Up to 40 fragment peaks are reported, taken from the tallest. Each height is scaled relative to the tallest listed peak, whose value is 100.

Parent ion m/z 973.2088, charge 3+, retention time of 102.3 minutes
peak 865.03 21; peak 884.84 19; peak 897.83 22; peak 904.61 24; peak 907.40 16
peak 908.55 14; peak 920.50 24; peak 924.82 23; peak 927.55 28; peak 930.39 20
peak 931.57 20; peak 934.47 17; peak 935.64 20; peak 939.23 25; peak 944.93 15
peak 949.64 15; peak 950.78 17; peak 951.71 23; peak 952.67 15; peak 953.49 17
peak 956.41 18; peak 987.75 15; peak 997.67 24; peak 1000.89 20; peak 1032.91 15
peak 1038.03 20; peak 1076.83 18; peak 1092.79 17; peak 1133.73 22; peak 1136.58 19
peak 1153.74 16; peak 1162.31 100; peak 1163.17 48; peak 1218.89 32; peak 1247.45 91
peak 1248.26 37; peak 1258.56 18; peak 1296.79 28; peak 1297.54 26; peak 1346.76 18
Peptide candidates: {"ILVVGIGNSAADIASELSKTAAQVFVSTR": "good, 90%"}
Modifications: none | Chemical formula: C128H217N35O42 | Calculated monoisotopic mass: 2916.5920 Da | Bonds covered: 8 of 28 | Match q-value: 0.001 | Measured neutral mass: 2916.605 Da | Order not fixed by the main ion series: I1-V3, S9-D12, I13-A21, A22-R29
Fragment annotation:
904.61  y17++
907.40  y8
1076.83  y21++
1133.73  y22++
1162.31  y23++
1218.89  y24++
1247.45  y25++
1296.79  y26++

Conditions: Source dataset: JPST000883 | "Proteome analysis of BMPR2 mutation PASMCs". Species of origin: Mus musculus. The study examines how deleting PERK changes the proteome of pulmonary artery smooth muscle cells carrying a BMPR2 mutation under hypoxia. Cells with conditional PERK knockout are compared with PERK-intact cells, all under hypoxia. Sample conditions: material: pulmonary artery smooth muscle cells; treatment: hypoxia. Digest: trypsin. Instrument | Orbitrap Fusion ETD. Fragment tolerance: 0.5 m/z.